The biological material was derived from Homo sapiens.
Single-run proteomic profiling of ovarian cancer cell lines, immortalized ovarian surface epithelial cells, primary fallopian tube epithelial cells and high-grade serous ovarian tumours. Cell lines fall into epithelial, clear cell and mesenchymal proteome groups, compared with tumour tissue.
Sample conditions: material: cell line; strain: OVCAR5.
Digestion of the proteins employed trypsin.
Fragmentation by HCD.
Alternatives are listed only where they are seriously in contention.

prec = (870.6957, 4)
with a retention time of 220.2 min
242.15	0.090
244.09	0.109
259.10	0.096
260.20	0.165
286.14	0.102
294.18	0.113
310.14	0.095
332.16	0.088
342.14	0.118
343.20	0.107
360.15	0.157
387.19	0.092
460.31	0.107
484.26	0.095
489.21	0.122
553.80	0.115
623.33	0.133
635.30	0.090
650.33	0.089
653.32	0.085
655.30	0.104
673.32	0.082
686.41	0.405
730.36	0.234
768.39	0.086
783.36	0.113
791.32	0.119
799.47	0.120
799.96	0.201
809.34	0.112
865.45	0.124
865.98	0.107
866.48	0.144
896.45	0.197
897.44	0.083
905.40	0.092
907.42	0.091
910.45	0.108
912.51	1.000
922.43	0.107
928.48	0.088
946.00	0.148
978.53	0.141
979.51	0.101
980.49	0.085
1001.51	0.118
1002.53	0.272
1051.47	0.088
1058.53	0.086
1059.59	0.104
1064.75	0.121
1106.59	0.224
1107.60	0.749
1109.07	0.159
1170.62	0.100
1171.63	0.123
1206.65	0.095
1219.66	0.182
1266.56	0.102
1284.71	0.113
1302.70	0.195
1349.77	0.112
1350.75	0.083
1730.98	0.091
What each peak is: {"242.15": "int(QI)", "244.09": "int(EN)", "259.10": "b3", "260.20": "y2", "294.18": "int(PVP)", "342.14": "b4-H2O", "360.15": "b4", "460.31": "y4", "484.26": "int(PILC[+57.0215])", "489.21": "b5-H2O", "623.33": "int(PFHLQ)", "653.32": "int(PEPETV)", "686.41": "y6", "809.34": "b8", "865.98": "y15++", "866.48": "y15++ M+1", "905.40": "b9-NH3", "912.51": "y8", "922.43": "b9", "946.00": "y16++", "1002.53": "y17++", "1051.47": "b10", "1107.60": "y19++", "1206.65": "y21-NH3++", "1219.66": "y11-NH3", "1266.56": "b12", "1349.77": "y12"}
Proposed peptide: NSGTFSSQIENTPILC[+57.0215]PFHLQPVPEPETVLK (confidence 0.90)
PTMs: carbamidomethylation on C16
Molecular formula: C156H243N39O49S
Calculated mass: 3478.7443 Da
Matched intensity: 54%
Bonds covered: 14 of 30
Protein's organism: Homo sapiens
Stretches of unproven order: N1-G3, F5-Q8, N11-T12, P13-I14, P17-H19, L20-V23, P24-E25, P26-E27, T28-V29, L30-K31